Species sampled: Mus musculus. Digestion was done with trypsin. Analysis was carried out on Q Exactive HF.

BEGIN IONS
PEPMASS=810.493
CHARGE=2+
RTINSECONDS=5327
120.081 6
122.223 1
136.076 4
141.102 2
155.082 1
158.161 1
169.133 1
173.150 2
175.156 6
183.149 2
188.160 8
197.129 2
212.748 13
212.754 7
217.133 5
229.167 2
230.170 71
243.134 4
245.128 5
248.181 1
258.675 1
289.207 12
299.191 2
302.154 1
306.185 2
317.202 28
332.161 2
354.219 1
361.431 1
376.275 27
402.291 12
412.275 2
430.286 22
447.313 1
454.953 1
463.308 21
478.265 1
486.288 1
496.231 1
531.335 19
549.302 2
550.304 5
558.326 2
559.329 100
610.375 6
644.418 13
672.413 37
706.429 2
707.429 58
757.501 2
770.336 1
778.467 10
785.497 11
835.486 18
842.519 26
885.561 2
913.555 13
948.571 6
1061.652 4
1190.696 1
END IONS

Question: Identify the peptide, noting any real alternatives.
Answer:
- [+229.1629]-SLEIIGAPFSK[+229.1629] (0.99)

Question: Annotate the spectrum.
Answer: 376.275 [y1], 463.308 [y2], 610.375 [y3], 707.429 [y4], 778.467 [y5], 835.486 [y6], 948.571 [y7], 1061.652 [y8], 531.335 [y8^2+], 1190.696 [y9], 317.202 [b1], 430.286 [b2], 559.329 [b3], 672.413 [b4], 785.497 [b5], 842.519 [b6], 913.555 [b7], 412.275 [b2-H2O], 289.207 [a1], 402.291 [a2], 644.418 [a4], 757.501 [a5], 885.561 [a7], 217.133 [int PF-CO], 243.134 [int LE], 245.128 [int PF], 332.161 [int PFS], 120.081 [Imm-F], 230.170 [cleaved tag]

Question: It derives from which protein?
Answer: Arginase-1 (Arg1, Q61176), residues 7 to 17 (not unique: other genes encoding it, 1).

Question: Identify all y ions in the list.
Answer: y1, y2, y3, y4, y5, y6, y7, y8 and y9.